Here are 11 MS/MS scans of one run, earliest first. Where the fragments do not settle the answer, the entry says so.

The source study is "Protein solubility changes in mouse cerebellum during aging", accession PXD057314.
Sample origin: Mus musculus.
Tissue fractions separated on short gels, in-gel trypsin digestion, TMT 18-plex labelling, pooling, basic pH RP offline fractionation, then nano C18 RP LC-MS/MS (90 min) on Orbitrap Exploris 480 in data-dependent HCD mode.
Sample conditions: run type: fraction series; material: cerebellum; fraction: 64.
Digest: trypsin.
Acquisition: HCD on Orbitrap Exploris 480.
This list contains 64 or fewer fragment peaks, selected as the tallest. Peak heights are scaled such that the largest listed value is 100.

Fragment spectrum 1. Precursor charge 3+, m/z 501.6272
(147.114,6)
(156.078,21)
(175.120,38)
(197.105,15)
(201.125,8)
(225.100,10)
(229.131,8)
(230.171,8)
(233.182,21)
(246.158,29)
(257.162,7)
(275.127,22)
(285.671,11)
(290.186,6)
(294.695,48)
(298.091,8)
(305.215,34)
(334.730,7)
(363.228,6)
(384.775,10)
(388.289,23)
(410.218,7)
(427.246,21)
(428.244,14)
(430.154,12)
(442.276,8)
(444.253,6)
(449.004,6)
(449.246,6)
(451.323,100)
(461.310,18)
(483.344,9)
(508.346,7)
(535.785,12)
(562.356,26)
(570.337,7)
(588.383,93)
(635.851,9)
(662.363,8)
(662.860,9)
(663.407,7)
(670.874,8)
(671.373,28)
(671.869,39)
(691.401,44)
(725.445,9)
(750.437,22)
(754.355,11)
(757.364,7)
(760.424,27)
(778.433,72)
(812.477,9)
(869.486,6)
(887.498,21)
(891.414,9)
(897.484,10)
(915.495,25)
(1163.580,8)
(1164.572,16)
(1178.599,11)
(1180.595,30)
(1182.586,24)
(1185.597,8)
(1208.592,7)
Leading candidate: no confident match

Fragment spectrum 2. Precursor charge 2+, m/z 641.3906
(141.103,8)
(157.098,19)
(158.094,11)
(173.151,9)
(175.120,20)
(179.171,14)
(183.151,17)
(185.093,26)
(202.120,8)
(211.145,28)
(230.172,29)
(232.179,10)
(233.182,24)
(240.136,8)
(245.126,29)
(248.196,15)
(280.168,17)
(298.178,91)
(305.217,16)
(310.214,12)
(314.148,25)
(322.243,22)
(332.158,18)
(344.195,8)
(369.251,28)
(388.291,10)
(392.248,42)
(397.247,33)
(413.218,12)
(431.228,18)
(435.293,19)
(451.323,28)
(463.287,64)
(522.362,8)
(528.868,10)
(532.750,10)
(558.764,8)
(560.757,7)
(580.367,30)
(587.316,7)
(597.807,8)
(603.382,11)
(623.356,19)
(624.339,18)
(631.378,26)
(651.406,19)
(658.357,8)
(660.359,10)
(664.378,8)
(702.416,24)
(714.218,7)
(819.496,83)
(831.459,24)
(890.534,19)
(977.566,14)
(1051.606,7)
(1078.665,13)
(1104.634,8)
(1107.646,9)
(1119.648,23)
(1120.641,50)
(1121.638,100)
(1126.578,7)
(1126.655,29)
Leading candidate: [TMTpro]-SAPAAEK[TMTpro] - 50%
Ion assignments: APA internal (240.14), whole tag (305.22), b1 (392.25), a2 (435.29), y1 (451.32), b2 (463.29), y2 (580.37), a4 (603.38), b4 (631.38), y3 (651.41), b5 (702.42), y5 (819.50), b6 (831.46), y6 (890.53)

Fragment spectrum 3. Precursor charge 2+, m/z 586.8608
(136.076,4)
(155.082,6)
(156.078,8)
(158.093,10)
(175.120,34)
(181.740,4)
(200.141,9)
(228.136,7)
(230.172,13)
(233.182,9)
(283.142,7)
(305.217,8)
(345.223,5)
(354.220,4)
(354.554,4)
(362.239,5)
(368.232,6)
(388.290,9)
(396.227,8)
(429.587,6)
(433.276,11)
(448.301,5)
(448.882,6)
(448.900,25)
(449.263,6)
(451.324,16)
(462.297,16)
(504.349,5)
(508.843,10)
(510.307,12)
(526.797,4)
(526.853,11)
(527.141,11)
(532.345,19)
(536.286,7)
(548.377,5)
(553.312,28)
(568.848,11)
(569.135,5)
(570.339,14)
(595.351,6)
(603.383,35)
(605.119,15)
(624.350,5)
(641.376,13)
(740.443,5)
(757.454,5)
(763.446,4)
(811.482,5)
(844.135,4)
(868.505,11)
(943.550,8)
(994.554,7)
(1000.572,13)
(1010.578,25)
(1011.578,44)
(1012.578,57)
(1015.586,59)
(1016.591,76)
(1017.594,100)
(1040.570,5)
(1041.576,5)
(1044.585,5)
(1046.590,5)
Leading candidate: [TMTpro]-GAVAPGAGLR - 95%
Molecular formula: C45[13C]7H90N14[15N]2O14
Precursor error: +6.2 ppm
Explained intensity: 24%
Order not shown by the fragments: P5-G6, G8-L9
Ion assignments: y1-NH3 (158.09), y1 (175.12), PGAG internal (283.14), whole tag (305.22), y3 (345.22), b1 (362.24), PGAGL internal (396.23), b2 (433.28), a3 (504.35), b3 (532.35), y6-NH3 (553.31), y6 (570.34), b4 (603.38), y7-NH3 (624.35), y7 (641.38), y8 (740.44), b6 (757.45), y9 (811.48)

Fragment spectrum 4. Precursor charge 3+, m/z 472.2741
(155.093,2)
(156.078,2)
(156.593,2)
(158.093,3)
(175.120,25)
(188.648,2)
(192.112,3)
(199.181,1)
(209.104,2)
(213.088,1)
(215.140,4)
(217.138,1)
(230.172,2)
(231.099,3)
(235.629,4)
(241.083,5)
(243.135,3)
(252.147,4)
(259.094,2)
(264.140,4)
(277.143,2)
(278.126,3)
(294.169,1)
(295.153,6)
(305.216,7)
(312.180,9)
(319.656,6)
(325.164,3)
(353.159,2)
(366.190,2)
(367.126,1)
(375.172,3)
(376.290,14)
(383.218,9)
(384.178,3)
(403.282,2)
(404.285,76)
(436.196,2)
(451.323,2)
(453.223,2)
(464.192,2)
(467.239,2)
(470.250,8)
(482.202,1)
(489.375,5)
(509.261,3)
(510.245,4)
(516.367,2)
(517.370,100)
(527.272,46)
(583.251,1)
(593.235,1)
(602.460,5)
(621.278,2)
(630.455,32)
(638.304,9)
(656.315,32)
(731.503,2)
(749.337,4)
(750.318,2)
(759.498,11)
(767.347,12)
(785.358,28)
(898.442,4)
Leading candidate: [TMTpro]-VLLEEGSAHR - 99%
Molecular formula: C55[13C]7H104N16[15N]2O19
Precursor error: +7.3 ppm
Explained intensity: 91%
Order not shown by the fragments: none
Ion assignments: y2++ (156.59), y1-NH3 (158.09), y1 (175.12), y3++ (192.11), AH internal (209.10), LE-CO internal (215.14), EE-CO internal (231.10), y4++ (235.63), EE-H2O internal (241.08), LE internal (243.14), EE internal (259.09), y5++ (264.14), y2-H2O (294.17), y2-NH3 (295.15), whole tag (305.22), y2 (312.18), y6-H2O++ (319.66), GSAH internal (353.16), y3-NH3 (366.19), a1 (376.29), y3 (383.22), y7-H2O++ (384.18), b1 (404.29), y4-NH3 (453.22), y4 (470.25), a2 (489.38), y5-H2O (509.26), y5-NH3 (510.25), b2 (517.37), y5 (527.27), a3 (602.46), b3 (630.46), y6-H2O (638.30), y6 (656.32), a4 (731.50), b4 (759.50), y7-H2O (767.35), y7 (785.36), y8 (898.44)

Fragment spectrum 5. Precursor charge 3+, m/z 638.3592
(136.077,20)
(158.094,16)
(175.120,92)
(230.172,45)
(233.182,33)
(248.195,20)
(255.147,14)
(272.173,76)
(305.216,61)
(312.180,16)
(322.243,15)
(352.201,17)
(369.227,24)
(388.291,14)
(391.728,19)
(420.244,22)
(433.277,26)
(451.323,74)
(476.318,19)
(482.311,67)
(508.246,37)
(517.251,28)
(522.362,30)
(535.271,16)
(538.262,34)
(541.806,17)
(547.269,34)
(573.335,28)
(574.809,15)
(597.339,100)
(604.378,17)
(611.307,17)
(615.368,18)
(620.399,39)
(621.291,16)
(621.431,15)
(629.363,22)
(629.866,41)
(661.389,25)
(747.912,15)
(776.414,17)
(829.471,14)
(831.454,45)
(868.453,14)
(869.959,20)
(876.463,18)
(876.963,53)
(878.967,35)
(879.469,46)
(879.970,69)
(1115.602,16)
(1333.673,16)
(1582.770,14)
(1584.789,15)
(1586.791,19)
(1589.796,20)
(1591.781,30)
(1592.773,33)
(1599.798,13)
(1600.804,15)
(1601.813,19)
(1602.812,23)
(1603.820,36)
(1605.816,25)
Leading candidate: [TMTpro]-DDK[TMTpro]DFTGTIHR - 45%
Ion assignments: y1-NH3 (158.09), y1 (175.12), y4-NH3++ (255.15), whole tag (305.22), y2 (312.18), b1 (420.24), b2 (535.27), b4++ (541.81), y7 (831.45)

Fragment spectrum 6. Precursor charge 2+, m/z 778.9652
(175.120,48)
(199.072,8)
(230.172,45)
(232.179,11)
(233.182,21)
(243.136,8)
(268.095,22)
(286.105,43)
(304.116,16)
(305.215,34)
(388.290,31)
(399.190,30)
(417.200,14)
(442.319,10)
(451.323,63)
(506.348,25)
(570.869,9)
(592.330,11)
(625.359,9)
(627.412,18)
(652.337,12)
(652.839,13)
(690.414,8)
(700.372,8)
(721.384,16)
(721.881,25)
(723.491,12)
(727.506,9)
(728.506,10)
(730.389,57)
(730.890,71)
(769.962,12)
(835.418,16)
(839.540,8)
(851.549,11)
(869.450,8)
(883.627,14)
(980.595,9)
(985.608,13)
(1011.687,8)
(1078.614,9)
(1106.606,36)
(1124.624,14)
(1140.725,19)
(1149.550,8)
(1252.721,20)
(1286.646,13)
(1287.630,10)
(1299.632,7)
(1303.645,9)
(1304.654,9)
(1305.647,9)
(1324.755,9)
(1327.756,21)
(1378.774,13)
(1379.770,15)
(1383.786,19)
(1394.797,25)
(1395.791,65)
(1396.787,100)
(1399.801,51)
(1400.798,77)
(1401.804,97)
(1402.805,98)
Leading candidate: [Acetyl]-SSSIEQK[TMTpro]K[TMTpro] - 90%
Molecular formula: C55[13C]14H119N13[15N]4O22
Precursor error: +5.9 ppm
Explained intensity: 21%
Order not shown by the fragments: S1-S3
Ion assignments: b2-H2O (199.07), b3-H2O (286.11), b3 (304.12), whole tag (305.22), b4-H2O (399.19), b4 (417.20), y1 (451.32), y4++ (570.87), y5++ (627.41), prec-H2O++ (769.96), y2 (883.63), y3 (1011.69), a7 (1078.61), b7 (1106.61), y4 (1140.73)

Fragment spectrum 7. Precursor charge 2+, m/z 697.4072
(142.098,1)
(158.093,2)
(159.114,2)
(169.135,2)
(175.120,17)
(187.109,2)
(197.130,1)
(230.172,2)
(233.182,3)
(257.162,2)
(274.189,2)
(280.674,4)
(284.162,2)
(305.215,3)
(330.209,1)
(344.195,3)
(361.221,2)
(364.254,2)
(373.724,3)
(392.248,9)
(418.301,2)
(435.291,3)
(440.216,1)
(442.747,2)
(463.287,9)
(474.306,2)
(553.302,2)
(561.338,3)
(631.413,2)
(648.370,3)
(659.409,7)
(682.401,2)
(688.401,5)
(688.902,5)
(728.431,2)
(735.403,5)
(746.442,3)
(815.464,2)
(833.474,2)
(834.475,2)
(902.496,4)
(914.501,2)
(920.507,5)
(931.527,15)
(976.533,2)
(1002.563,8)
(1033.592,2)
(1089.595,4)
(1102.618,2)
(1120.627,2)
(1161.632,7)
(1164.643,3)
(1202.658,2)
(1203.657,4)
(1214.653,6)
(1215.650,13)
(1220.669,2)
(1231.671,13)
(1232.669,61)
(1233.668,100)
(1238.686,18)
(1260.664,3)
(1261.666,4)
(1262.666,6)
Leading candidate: [TMTpro]-TLQGSELSVR - 65%; else [TMTpro]-TLQGESLSVR - 10%
The peaks leave doubt about the order of one residue pair.
Ion assignments (top candidate): y1-NH3 (158.09), y1 (175.12), y2-NH3 (257.16), y2 (274.19), whole tag (305.22), y3-NH3 (344.20), y3 (361.22), y4 (474.31), prec-H2O++ (688.40), prec-H2O++ 13C (688.90), b6-H2O (902.50), b6 (920.51), b7 (1033.59), b8-H2O (1102.62), b8 (1120.63), b9-NH3 (1202.66)

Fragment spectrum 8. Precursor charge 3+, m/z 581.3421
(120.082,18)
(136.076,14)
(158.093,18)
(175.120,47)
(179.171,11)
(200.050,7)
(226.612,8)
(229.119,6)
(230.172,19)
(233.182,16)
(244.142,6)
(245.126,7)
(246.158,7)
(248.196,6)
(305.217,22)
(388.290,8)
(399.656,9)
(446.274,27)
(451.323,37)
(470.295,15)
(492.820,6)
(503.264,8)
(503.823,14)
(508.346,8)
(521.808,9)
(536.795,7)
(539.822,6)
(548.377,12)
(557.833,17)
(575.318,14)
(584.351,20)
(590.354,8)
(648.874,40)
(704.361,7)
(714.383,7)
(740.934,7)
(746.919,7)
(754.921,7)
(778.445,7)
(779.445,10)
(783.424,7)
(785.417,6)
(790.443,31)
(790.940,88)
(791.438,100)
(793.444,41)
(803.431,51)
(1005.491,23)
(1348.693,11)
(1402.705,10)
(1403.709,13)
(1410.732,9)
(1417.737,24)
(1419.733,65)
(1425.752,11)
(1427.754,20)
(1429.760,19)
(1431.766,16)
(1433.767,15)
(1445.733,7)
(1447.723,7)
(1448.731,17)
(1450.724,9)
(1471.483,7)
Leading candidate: [TMTpro]-K[TMTpro]SDVEELASR - 95%
Molecular formula: C62[13C]14H130N16[15N]4O25
Precursor error: +10.2 ppm
Explained intensity: 27%
Order not shown by the fragments: S2-D3, L7-A8
Ion assignments: y1-NH3 (158.09), y1 (175.12), y2-H2O (244.14), y2-NH3 (245.13), whole tag (305.22), y4 (446.27), b3++ (470.30), y5 (575.32), b5++ (584.35), b6++ (648.87), y6 (704.36), b8++ (740.93), y7-H2O (785.42), y7 (803.43), y9 (1005.49)

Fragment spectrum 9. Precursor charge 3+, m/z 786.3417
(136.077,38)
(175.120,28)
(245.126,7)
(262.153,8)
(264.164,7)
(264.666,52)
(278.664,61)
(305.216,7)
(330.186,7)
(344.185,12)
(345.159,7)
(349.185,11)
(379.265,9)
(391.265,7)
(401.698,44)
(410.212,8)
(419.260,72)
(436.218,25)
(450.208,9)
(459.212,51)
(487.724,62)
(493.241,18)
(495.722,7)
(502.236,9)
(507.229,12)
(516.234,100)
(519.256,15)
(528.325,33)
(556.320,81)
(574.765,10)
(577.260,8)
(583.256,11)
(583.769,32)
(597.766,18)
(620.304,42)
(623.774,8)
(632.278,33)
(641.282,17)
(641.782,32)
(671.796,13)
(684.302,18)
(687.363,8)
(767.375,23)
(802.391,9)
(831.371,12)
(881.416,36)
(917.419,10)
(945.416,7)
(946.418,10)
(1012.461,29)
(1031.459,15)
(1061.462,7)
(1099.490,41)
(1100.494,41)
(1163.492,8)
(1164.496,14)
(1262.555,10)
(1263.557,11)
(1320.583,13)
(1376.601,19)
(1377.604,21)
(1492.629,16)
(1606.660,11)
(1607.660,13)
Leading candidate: [TMTpro]-GGHMDDGGYSMNFTM[Oxidation]SSSR - 99%
Molecular formula: C89[13C]7H146N26[15N]2O35S3
Precursor error: +8.0 ppm
Explained intensity: 80%
Order not shown by the fragments: G1-G2
Ion assignments: immonium Y (136.08), y1 (175.12), y2-NH3 (245.13), y2 (262.15), b3++ (278.66), whole tag (305.22), b4++ (344.19), y3 (349.19), a2 (391.27), b5++ (401.70), b2 (419.26), y4 (436.22), b6-H2O++ (450.21), b6++ (459.21), b7++ (487.72), b8-H2O++ (507.23), b8++ (516.23), y5-CH4SO (519.26), a3 (528.33), b3 (556.32), y5 (583.26), b9++ (597.77), y6-CH4SO (620.30), b10-H2O++ (632.28), b10++ (641.28), y6 (684.30), b4 (687.36), y7-CH4SO (767.38), b5 (802.39), y7 (831.37), y8-CH4SO (881.42), b6 (917.42), y8 (945.42), y9-CH4SO (1012.46), b8 (1031.46), y10-CH4SO (1099.49), y10-CH4SO 13C (1100.49), y10 (1163.49), y11-CH4SO (1262.56), b10-H2O (1263.56), y13-CH4SO (1376.60), y13-CH4SO 13C (1377.60), y15-CH4SO (1606.66), y15-CH4SO 13C (1607.66)

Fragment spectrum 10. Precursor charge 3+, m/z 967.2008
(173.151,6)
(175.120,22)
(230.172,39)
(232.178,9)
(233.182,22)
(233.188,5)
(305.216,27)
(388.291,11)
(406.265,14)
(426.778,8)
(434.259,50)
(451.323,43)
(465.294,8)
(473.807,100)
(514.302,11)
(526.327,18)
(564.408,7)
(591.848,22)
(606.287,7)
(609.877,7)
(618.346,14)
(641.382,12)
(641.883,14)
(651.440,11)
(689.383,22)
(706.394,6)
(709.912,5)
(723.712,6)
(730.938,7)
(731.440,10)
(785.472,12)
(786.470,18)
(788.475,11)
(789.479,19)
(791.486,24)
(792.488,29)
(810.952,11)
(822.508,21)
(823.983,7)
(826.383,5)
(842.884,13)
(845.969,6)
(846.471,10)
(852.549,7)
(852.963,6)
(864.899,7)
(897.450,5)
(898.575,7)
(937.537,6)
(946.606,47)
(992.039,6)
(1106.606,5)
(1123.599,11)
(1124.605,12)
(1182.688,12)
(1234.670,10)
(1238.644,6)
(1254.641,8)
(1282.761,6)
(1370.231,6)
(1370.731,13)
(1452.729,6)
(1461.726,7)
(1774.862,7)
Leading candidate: [TMTpro]-EPSAPK[TMTpro]LEGQMGEDGNSIK[TMTpro] - 99%
Molecular formula: C106[13C]21H210N26[15N]6O41S
Precursor error: +7.8 ppm
Explained intensity: 30%
Order not shown by the fragments: P2-S3, P5-K6, L7-E8, G9-Q10, G12-E13, G15-N16
Ion assignments: whole tag (305.22), a1 (406.27), b1 (434.26), y1 (451.32), y2 (564.41), b6++ (609.88), b3 (618.35), y3 (651.44), b4 (689.38), b8++ (730.94), b8++ 13C (731.44), y5 (822.51), PSAPK[TMTpro]L internal (898.58), y6 (937.54), y8 (1123.60), y8 13C (1124.61), y9 (1254.64)

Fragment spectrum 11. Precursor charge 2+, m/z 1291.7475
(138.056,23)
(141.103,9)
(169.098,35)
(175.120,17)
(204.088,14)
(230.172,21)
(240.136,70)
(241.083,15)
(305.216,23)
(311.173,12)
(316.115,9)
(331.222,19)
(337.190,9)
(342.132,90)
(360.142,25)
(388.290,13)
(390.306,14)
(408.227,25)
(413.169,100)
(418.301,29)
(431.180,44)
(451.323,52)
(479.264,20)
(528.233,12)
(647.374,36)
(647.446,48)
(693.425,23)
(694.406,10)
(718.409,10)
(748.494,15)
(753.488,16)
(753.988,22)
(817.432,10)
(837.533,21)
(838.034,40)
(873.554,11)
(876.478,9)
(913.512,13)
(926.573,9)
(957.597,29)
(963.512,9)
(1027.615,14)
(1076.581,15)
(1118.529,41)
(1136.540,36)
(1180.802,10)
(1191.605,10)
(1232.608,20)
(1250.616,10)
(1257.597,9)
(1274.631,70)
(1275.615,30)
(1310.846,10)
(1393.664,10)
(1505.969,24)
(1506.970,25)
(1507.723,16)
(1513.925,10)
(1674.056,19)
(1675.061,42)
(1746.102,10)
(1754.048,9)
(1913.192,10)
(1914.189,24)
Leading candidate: [Acetyl]-SETAPAAPAAPAPVEK[TMTpro]TPVK[TMTpro] - 99%
Molecular formula: C104[13C]14H194N24[15N]4O35
Precursor error: +7.4 ppm
Explained intensity: 48%
Order not shown by the fragments: S1-T3, P8-A10, P11-A12, P13-E15, P18-V19
Ion assignments: APA internal (240.14), b2-H2O (241.08), whole tag (305.22), APAA internal (311.17), PAAP internal (337.19), b3-H2O (342.13), b3 (360.14), PAAPA internal (408.23), b4-H2O (413.17), b4 (431.18), y1 (451.32), PAAPAA internal (479.26), b5 (528.23), y3 (647.45), y4 (748.49), y10++ (837.53), y10++ 13C (838.03), PAPVEK[TMTpro] internal (926.57), y5 (1180.80), y8 (1505.97), y8 13C (1506.97), y10 (1674.06), y13 (1913.19)